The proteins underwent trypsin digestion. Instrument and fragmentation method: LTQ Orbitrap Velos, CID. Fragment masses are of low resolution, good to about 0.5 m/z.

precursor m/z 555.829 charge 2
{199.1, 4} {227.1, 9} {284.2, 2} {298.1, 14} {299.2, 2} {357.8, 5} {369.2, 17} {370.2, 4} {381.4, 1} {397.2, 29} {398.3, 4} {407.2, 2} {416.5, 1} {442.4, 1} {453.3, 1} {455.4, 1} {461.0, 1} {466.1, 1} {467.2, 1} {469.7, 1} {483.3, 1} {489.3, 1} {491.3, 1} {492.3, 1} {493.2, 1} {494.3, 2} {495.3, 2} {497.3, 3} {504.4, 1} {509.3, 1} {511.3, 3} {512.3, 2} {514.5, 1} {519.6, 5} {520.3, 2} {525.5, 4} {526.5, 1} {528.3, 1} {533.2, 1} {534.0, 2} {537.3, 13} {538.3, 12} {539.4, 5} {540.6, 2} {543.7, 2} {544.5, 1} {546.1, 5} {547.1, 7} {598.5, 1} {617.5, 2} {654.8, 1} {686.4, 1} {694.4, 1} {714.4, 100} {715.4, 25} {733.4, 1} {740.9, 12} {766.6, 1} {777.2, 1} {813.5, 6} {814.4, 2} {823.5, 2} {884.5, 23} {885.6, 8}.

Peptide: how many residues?
Residues: 10.

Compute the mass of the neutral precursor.
Result 1109.643 Da; calc: (m/z − 1.00728) × 2.

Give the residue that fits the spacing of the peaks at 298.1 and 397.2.
The peaks are 99.1 apart, matching valine (V) with residue mass 99.1.

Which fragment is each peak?
a2 = 199.1, b2 = 227.1, b3 = 298.1, y6++ = 357.8, a4 = 369.2, b4 = 397.2, b4 13C = 398.3, precursor-H2O++ = 547.1, y6 = 714.4, y6 13C = 715.4, y7 = 813.5, y7 13C = 814.4, y8 = 884.5, y8 13C = 885.6

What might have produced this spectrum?
LLAVPEAEIR [98%]

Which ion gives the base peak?
The peak at m/z 714.4 belongs to y6, i.e. the last 6 residues (PEAEIR), charge 1+.